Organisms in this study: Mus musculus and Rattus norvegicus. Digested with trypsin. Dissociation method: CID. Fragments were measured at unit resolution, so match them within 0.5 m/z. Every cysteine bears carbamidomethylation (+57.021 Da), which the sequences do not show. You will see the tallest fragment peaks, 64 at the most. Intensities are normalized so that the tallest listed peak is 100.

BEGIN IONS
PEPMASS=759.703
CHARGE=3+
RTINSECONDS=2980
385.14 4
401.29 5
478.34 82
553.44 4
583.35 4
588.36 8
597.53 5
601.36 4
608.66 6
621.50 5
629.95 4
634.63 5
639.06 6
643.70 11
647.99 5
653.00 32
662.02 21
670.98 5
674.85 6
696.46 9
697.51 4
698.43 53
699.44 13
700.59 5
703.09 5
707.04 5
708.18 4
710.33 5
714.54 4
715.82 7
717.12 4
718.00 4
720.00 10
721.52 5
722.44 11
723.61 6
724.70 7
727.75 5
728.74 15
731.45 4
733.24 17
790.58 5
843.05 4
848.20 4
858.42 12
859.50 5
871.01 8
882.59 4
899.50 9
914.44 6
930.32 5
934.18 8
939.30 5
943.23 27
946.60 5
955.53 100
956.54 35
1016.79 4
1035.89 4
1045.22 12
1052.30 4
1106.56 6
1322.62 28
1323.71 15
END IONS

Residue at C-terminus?
It is arginine (R).

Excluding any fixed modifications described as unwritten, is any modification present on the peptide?
Negative.

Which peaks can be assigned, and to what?
401.29 (y3), 601.36 (y5), 698.43 (y6), 858.42 (y7), 955.53 (y8), 478.34 (y8^2), 871.01 (y16^2), 914.44 (y17^2), 943.23 (y18^2), 1045.22 (y20^2), 722.44 (b8), 1106.56 (b12), 597.53 (b13^2), 1322.62 (b14), 662.02 (b14^2), 710.33 (b15^2), 790.58 (b16^2), 583.35 (y5-H2O), 653.00 (b14-H2O^2), 699.44 (y6 M+1), 723.61 (b8 M+1), 859.50 (y7 M+1), 956.54 (y8 M+1), 1323.71 (b14 M+1)

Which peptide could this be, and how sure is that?
TSGFGSGKPSEASEPCPAELLR, 99%

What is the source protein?
Microtubule cross-linking factor 1 (Mtcl1, Q3UHU5, Mus musculus), residues 777 to 798.